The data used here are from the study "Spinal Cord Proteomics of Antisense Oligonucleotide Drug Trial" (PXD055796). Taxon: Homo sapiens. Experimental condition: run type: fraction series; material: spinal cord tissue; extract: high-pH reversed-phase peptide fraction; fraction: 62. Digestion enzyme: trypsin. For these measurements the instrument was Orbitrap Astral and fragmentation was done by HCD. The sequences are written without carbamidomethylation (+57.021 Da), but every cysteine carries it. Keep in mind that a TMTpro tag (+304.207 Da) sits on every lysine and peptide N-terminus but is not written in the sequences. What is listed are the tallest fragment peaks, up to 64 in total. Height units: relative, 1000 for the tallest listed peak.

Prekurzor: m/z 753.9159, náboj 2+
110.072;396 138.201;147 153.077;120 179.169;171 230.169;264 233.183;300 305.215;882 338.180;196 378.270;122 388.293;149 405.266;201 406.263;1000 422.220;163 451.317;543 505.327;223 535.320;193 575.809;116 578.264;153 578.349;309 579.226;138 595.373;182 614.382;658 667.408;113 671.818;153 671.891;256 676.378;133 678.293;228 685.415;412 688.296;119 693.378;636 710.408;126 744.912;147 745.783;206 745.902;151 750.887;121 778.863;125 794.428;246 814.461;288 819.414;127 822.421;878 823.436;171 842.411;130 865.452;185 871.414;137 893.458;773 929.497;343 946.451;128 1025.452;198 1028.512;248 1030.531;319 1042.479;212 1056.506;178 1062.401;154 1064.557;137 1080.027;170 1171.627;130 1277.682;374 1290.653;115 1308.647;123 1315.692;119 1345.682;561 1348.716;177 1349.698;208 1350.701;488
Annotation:
305.215  tag ion
378.270  a1
406.263  b1
451.317  y1
578.349  b3
614.382  y2
667.408  y3-H2O
685.415  y3
693.378  b4
744.912  p-H2O++
814.461  y4
822.421  b5
893.458  b6
929.497  y5
1030.531  y6
1056.506  b7
First choice: TATDEAYK [confident]
Precursor mass error: -3.3 ppm
Explained intensity: 45%
Backbone bonds with an ion: 7 of 7
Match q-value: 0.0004
Protein match: Spectrin alpha chain, non-erythrocytic 1 (SPTAN1, Q13813)
Observed mass: 1505.817 Da